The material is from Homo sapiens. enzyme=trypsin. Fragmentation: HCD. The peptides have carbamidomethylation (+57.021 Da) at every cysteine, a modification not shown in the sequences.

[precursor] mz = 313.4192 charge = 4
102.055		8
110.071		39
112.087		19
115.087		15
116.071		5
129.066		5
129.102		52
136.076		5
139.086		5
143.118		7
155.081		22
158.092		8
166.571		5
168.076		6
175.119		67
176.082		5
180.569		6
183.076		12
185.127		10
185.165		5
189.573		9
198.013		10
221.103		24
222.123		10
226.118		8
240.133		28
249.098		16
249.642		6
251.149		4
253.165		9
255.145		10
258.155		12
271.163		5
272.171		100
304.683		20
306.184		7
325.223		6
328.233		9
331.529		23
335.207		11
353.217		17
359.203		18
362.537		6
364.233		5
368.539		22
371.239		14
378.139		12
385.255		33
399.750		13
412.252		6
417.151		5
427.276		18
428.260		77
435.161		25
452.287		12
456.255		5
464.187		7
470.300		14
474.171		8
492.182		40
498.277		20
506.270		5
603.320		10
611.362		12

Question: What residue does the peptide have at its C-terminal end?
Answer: It is arginine (R).

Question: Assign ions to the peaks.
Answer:
175.12 y1
272.17 y2
359.20 y3
258.16 y4++
371.24 y6++
399.75 y7++
428.26 y8++
331.53 y9+++
158.09 y1-NH3
255.15 y2-NH3
498.28 y4-NH3
249.64 y4-NH3++
611.36 y5-NH3
306.18 y5-NH3++
378.14 b3-H2O
189.57 b3-H2O++
435.16 b4-H2O
492.18 b5-H2O
102.06 a1
110.07 immonium H
112.09 immonium R-NH3

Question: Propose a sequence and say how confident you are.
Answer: EEHGGLIRSPR, probability 0.99

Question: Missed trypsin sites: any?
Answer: Uncut after R8; total 1.

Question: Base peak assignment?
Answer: m/z 272.171 is identified as y2, representing the last 2 residues (PR), charge 1+.

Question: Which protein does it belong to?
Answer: Splicing factor U2AF 65 kDa subunit (U2AF2, P26368), residues 71 to 81.